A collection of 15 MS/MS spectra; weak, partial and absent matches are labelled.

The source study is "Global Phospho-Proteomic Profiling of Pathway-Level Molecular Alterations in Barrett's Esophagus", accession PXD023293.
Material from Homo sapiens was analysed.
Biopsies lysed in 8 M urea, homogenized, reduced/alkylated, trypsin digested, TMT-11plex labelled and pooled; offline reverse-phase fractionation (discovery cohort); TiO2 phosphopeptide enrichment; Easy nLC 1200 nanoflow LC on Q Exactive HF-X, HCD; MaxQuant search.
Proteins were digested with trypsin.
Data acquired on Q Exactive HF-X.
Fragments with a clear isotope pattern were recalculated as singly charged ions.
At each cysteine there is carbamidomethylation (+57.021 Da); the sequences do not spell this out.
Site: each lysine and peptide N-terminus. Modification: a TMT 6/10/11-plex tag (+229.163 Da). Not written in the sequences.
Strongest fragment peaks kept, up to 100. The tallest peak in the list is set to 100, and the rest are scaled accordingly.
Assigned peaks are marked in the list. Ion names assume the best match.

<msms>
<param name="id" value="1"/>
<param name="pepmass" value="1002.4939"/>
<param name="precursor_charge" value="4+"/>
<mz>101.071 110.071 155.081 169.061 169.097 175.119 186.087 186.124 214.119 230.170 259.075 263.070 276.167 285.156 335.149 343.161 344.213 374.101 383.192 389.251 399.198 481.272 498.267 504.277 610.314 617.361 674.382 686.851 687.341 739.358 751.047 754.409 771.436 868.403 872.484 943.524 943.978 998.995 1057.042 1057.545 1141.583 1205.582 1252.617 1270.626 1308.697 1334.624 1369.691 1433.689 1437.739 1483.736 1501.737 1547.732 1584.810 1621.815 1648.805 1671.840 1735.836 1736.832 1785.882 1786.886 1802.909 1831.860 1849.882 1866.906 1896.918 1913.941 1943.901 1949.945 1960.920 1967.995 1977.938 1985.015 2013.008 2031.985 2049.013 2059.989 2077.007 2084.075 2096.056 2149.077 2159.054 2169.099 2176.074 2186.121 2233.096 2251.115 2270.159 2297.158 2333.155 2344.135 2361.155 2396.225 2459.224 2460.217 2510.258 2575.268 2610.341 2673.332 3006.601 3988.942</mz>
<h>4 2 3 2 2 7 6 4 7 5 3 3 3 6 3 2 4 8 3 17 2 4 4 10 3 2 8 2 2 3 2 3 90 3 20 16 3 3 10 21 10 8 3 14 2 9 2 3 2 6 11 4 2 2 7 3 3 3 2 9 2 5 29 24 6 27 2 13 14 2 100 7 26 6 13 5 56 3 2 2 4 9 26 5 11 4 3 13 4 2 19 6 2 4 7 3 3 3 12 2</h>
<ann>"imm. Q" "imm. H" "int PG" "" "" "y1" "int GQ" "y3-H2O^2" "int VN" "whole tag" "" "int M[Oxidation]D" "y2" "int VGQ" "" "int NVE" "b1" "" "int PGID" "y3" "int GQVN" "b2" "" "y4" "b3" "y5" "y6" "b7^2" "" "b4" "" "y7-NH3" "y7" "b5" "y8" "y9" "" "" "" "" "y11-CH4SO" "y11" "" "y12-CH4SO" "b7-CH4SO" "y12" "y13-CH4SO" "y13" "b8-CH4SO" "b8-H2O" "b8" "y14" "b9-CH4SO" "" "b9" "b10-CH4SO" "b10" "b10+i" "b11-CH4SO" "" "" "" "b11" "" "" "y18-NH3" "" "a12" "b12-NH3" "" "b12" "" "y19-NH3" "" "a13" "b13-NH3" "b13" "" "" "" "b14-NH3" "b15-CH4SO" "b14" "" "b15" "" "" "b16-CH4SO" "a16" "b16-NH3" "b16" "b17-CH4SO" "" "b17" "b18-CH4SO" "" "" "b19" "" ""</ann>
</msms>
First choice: NHEEEM[Oxidation]KEFSNQVVGQVNVEM[Oxidation]DATPGIDLTR 99%

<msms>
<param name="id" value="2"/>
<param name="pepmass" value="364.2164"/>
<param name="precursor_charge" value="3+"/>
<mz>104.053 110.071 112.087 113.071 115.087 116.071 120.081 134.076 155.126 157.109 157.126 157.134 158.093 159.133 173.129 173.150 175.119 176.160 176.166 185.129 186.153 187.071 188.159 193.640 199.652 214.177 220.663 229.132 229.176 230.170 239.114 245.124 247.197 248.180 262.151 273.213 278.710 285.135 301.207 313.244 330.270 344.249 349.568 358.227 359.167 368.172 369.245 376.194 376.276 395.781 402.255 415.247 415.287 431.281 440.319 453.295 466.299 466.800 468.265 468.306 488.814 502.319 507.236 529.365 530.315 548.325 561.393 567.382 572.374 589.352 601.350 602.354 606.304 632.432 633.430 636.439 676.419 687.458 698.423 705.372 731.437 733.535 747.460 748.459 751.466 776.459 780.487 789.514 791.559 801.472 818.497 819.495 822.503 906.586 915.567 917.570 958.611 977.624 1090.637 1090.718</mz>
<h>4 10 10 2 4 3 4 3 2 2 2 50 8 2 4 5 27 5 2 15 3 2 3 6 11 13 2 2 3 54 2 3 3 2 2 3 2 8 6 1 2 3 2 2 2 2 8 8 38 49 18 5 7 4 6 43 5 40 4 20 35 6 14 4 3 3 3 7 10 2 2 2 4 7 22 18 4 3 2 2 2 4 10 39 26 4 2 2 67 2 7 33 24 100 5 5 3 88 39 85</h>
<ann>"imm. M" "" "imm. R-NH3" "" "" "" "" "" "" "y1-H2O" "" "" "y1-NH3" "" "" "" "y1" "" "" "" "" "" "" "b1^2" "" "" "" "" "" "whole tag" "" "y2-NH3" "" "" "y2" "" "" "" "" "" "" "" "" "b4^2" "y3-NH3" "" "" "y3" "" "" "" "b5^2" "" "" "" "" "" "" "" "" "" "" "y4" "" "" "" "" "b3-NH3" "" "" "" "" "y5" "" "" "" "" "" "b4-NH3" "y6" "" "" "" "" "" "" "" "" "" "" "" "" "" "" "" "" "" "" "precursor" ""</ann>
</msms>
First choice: RVVMNSR 90%

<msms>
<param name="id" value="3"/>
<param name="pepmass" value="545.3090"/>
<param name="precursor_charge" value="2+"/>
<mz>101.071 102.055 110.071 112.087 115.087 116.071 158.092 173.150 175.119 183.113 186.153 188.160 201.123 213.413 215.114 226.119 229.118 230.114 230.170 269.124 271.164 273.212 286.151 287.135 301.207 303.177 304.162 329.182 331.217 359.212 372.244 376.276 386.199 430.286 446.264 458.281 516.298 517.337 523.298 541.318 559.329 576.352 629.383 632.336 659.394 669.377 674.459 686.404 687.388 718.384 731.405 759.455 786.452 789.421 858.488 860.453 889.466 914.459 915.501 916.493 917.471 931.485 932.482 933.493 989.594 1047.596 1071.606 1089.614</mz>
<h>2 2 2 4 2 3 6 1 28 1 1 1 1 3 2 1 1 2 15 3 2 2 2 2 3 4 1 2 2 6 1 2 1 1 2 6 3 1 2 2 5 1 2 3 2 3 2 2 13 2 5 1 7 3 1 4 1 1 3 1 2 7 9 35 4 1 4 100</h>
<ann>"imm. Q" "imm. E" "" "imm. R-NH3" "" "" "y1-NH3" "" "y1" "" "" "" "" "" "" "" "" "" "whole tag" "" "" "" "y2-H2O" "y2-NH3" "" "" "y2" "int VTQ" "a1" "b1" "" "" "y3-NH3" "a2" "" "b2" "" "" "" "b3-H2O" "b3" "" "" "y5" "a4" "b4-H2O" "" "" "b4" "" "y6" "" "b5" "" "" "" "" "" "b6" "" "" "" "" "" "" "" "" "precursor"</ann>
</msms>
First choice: EVTQVER 98%

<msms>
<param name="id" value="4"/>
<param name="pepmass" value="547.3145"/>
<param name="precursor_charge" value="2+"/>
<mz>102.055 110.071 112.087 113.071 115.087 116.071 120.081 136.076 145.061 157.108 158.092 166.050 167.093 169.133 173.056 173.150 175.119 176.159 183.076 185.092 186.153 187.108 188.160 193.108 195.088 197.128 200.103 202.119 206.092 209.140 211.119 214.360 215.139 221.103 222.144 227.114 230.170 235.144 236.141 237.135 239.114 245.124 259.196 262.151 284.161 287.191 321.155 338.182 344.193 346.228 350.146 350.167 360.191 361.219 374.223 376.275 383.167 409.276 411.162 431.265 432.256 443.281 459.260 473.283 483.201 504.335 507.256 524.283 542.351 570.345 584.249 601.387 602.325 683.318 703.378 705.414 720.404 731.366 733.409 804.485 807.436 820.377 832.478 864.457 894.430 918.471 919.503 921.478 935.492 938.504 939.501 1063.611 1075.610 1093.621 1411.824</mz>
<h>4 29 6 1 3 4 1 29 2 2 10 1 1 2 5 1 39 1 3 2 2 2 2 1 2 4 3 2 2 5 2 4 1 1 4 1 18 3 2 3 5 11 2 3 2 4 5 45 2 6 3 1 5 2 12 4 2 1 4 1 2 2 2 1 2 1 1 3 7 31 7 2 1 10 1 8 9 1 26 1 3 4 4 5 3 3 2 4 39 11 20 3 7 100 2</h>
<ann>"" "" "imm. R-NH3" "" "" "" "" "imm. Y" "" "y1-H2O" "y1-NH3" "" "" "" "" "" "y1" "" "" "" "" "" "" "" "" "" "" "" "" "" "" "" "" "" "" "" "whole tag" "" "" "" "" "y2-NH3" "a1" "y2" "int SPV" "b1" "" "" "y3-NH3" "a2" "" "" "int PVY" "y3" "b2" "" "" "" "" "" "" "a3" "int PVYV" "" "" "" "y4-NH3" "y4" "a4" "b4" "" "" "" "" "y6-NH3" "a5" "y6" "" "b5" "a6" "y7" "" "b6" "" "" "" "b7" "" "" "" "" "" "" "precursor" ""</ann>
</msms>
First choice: GSPVYVSR 99%

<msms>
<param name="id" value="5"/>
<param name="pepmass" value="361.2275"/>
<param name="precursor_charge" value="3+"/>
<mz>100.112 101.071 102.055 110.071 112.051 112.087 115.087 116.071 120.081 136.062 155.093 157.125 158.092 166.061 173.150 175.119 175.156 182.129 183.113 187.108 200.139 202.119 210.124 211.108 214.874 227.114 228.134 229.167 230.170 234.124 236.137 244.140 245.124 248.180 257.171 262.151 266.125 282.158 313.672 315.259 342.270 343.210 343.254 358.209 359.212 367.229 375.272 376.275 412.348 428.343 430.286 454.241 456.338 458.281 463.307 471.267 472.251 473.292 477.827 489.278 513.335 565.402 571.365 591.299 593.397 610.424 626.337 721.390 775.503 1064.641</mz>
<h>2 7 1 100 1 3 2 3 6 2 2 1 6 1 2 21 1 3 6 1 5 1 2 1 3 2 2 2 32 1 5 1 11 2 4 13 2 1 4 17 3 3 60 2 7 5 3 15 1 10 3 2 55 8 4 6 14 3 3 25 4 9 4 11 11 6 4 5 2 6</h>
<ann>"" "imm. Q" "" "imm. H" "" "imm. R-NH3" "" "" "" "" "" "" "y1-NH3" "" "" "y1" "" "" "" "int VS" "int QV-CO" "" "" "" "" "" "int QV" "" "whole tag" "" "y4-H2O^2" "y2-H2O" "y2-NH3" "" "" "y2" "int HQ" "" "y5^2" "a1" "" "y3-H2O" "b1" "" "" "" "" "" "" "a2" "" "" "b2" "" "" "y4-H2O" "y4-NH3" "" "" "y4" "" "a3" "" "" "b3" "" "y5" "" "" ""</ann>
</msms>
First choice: LLHQVSR 90%

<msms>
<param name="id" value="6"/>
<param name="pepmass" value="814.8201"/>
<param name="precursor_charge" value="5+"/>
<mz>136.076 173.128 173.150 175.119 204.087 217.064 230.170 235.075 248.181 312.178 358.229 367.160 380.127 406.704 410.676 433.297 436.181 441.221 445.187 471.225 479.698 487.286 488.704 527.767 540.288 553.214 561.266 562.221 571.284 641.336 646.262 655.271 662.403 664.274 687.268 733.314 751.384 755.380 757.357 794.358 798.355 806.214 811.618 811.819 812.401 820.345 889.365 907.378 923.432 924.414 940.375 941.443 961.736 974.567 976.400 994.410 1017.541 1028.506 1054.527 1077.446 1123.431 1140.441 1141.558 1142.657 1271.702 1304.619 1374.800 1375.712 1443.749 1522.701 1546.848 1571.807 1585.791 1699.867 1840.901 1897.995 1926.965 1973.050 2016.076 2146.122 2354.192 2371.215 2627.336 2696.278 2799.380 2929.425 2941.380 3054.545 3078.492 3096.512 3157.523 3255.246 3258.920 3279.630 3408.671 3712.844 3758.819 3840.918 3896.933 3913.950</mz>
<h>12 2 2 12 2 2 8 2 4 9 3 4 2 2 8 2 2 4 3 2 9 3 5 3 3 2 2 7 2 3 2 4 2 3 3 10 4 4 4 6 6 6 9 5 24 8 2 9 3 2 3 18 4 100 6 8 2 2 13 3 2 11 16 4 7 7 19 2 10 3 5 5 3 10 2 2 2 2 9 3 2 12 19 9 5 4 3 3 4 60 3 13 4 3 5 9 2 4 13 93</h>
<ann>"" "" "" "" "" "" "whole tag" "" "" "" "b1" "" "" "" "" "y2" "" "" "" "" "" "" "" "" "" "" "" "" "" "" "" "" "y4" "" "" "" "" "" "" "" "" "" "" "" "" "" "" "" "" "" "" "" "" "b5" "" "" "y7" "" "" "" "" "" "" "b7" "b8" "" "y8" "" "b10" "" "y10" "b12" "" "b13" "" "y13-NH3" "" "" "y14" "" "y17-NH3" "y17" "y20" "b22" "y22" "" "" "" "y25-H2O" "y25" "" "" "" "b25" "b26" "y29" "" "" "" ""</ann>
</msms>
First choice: QGSKDPAEGDGAQPEETPRDGDKPEETQGK 90%

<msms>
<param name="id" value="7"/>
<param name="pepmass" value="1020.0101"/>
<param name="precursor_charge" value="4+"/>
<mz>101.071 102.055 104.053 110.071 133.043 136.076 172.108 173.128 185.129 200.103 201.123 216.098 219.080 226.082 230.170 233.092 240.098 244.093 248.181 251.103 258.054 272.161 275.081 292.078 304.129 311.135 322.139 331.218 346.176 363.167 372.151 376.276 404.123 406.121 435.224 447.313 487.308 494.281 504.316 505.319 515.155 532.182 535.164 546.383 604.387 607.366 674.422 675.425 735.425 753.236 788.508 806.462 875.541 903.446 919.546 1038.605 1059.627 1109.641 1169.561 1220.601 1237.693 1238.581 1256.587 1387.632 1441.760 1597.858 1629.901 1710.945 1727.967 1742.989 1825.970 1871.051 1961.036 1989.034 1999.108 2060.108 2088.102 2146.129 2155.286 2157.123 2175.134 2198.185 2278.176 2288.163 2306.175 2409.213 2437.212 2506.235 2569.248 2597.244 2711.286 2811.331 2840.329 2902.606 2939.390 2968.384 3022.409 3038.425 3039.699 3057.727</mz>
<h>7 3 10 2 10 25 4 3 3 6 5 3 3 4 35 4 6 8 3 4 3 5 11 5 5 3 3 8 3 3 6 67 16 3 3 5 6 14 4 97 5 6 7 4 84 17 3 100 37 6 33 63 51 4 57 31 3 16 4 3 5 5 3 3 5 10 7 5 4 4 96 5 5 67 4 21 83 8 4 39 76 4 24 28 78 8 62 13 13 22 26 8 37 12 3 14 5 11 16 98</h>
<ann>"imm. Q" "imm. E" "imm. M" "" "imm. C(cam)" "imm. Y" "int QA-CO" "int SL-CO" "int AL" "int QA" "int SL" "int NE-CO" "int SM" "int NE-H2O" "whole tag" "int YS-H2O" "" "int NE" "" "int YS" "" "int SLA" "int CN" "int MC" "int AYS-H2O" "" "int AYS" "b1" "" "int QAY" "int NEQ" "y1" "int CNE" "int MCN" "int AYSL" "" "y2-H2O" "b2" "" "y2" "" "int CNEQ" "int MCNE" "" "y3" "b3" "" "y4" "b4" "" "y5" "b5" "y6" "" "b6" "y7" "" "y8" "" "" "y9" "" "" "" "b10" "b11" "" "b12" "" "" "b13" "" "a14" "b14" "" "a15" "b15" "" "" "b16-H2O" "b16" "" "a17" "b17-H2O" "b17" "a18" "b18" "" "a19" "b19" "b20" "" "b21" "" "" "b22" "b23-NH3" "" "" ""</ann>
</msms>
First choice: TYLQALPYFDRLDYVSMMCNEQAYSLAVEK 99%

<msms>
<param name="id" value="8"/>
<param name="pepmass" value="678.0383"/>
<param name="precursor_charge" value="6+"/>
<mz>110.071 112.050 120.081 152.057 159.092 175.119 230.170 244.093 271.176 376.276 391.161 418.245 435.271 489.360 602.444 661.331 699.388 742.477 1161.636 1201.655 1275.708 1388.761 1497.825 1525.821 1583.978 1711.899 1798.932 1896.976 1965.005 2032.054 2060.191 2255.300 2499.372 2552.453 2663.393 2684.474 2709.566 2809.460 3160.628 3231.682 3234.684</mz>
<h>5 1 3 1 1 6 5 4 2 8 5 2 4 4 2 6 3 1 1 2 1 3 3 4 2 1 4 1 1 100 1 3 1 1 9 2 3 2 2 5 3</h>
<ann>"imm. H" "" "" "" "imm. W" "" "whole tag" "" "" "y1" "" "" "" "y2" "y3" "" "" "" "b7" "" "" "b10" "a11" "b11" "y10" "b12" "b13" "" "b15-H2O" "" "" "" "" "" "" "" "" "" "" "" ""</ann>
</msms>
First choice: GKDEAMAIGGHWSPSLDGPDPEKDPSVLIK 90%

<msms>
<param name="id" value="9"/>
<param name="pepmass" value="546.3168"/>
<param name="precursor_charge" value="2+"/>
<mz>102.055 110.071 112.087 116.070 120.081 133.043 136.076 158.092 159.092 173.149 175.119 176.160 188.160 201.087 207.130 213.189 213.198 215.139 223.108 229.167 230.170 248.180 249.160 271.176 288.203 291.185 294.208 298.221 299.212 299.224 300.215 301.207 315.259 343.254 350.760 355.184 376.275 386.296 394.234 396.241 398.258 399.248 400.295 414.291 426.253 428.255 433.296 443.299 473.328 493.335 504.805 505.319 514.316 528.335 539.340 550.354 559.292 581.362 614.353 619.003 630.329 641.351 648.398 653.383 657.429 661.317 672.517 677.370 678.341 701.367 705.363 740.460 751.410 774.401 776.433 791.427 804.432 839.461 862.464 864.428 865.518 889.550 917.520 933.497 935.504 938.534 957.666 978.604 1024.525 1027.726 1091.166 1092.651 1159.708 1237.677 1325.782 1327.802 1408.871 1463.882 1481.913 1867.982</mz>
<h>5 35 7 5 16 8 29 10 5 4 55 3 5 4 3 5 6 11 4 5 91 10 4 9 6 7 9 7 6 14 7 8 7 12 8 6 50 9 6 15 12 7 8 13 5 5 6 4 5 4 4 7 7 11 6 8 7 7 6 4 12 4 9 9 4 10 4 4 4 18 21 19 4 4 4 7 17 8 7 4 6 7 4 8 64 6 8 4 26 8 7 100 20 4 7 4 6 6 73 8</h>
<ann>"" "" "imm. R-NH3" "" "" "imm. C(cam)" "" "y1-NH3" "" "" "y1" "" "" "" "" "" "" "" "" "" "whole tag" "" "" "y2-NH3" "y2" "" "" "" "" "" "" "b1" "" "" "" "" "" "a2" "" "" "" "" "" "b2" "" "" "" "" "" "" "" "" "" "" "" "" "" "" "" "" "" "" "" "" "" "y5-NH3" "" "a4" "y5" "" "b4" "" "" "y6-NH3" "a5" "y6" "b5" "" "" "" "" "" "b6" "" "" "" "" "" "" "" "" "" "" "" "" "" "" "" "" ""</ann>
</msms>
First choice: ALMCVLR 40%

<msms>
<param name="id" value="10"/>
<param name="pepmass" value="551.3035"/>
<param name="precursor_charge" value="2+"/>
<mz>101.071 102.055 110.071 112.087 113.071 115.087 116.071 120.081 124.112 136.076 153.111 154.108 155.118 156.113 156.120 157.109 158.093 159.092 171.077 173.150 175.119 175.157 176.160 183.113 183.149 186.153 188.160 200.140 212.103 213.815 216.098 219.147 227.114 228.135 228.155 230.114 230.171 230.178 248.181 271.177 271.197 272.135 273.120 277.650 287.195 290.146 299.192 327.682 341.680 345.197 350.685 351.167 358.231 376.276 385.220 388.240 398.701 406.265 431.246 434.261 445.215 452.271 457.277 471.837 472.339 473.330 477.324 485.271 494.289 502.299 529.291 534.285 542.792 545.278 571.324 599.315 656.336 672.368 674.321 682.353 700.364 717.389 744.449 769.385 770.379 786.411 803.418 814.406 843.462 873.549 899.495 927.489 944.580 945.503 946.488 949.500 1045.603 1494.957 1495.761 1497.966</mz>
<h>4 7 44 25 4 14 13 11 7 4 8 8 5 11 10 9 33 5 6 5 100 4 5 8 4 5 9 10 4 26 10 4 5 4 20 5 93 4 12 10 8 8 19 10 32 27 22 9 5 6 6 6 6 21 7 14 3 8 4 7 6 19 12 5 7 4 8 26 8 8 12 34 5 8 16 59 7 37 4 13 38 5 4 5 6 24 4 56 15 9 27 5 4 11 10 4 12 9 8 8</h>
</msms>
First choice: unknown

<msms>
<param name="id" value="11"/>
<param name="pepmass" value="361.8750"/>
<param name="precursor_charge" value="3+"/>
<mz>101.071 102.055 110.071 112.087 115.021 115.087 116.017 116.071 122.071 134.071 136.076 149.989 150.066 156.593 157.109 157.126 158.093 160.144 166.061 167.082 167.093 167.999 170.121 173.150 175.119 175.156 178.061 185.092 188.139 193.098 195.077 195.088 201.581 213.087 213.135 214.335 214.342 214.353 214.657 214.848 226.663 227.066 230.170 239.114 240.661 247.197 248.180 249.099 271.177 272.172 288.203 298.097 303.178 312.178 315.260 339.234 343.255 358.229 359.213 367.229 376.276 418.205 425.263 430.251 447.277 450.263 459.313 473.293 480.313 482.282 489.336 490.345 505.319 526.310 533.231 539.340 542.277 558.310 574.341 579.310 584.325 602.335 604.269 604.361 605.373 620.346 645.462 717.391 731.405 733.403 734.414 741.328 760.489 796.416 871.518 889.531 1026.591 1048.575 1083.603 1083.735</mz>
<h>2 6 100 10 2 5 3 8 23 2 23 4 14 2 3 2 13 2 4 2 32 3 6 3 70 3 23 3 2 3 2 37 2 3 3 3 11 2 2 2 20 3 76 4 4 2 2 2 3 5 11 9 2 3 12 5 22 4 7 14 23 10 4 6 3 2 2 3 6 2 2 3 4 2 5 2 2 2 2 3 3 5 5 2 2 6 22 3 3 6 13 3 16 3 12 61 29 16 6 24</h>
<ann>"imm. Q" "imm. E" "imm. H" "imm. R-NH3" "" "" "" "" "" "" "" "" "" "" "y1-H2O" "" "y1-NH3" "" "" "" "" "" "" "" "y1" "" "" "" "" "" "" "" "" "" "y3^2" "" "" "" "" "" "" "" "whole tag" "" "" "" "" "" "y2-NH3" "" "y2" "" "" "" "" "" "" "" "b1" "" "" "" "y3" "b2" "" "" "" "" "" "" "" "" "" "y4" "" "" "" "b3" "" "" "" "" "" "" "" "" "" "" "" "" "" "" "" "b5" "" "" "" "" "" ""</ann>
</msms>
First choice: EAQTHIR 65%

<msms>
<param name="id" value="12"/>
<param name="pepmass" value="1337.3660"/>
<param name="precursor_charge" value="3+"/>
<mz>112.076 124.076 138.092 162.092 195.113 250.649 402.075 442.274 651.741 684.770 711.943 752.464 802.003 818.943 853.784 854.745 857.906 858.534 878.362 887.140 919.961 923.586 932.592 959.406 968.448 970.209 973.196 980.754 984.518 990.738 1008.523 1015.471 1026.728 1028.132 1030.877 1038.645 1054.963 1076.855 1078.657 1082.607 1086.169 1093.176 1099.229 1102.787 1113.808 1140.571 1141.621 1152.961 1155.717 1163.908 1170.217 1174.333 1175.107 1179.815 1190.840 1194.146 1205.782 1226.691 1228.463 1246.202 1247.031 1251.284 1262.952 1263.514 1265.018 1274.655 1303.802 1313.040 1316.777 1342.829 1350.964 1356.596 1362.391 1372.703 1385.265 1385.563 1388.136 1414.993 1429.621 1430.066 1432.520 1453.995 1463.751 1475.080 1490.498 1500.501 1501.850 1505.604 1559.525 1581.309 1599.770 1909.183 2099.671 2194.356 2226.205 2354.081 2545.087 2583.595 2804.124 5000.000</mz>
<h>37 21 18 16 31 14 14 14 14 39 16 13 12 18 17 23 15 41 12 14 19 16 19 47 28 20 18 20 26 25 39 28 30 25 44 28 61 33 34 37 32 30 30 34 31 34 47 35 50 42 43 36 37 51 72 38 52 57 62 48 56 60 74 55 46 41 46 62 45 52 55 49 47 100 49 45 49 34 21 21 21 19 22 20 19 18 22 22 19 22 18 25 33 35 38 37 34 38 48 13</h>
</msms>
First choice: none found

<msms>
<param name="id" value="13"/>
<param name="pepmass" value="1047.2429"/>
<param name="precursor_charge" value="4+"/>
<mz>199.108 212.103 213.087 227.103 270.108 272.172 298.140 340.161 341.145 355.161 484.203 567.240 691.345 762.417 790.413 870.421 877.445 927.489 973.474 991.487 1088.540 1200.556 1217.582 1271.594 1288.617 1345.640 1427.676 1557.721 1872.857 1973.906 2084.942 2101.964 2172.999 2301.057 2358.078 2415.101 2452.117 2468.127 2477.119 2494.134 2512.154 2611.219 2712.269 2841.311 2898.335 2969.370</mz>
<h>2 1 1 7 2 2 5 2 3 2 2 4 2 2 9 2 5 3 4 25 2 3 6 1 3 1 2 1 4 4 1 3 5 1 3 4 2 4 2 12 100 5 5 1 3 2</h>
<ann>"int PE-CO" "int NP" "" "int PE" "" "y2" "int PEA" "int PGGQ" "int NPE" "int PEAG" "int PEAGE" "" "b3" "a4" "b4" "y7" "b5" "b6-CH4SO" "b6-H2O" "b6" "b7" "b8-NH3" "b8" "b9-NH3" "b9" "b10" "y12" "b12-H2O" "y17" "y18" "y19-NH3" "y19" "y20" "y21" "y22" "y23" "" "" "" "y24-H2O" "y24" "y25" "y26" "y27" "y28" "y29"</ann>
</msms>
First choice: WM[Oxidation]QVSNPEAGETVPGGQAQTGASTESGRQEWSSTHPR 95%; else W[Oxidation]MQVSNPEAGETVPGGQAQTGASTESGRQEWSSTHPR 5%
The fragments leave the site open.

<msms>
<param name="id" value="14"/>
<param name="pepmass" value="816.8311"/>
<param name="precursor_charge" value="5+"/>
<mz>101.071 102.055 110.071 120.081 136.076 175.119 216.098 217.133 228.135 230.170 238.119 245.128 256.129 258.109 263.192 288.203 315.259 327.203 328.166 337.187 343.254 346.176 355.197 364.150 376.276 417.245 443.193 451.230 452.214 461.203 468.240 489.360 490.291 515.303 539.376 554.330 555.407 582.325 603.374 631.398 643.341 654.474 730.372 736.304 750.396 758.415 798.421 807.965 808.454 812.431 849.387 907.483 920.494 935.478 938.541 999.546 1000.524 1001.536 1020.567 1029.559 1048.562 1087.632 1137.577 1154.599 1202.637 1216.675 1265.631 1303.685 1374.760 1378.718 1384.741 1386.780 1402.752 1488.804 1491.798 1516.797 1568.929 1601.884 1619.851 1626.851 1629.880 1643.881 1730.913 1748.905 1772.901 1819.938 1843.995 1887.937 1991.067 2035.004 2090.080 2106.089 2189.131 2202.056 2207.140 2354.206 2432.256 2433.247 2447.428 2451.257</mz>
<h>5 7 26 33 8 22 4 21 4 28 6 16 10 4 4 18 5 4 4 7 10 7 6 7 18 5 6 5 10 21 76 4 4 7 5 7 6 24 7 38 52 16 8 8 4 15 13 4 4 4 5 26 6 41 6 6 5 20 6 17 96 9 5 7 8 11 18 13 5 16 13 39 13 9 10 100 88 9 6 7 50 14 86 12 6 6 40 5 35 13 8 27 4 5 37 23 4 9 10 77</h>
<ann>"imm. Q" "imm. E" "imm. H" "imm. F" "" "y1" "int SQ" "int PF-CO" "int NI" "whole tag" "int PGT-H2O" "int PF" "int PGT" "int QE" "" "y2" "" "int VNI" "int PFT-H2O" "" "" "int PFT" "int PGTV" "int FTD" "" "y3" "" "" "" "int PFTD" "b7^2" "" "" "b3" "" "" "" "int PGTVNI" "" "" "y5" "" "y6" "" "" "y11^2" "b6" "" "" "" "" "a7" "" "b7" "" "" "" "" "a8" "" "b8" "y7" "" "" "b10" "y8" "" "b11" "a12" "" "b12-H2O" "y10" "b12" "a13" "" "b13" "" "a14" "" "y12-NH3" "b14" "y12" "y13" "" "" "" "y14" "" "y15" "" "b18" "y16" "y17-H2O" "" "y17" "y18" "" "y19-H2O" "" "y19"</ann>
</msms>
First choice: DGIEPGHIPGTVNIPFTDFLSQEGLEKSPEEIR 99%

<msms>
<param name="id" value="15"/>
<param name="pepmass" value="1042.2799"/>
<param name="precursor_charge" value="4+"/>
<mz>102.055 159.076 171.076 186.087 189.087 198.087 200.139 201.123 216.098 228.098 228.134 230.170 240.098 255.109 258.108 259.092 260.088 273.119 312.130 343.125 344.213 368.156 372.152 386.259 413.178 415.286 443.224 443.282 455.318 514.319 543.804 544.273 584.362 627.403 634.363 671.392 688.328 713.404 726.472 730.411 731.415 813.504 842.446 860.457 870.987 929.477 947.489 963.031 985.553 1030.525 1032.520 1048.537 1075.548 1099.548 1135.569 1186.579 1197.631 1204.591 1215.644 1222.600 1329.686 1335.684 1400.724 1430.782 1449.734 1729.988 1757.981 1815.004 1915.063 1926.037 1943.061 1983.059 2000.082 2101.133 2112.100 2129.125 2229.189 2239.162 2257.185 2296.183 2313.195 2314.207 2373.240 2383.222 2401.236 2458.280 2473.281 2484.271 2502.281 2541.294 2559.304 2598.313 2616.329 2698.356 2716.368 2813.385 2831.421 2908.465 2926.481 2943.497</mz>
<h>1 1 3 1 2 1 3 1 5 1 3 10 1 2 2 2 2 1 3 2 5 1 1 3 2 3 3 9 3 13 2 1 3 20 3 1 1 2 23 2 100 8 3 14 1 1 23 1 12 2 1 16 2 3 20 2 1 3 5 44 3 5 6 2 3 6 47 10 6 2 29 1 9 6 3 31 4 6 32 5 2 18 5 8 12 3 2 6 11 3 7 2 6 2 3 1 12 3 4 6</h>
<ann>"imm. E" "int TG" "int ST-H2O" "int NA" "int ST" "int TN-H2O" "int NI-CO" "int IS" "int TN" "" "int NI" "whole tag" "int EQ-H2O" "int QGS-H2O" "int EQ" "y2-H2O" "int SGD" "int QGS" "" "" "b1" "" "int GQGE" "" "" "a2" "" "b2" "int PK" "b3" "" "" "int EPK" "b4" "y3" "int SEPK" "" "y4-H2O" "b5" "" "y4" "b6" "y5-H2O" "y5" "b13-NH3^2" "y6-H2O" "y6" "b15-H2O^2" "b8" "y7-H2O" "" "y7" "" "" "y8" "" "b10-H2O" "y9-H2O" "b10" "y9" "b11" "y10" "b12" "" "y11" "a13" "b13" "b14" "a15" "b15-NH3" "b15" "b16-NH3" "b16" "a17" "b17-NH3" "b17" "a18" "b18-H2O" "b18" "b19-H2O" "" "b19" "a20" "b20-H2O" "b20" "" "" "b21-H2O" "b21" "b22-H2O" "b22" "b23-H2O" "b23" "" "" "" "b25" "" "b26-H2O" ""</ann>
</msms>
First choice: NVALVSGDTENAKGQGEQGSTGGTNISSTSEPKEE 99%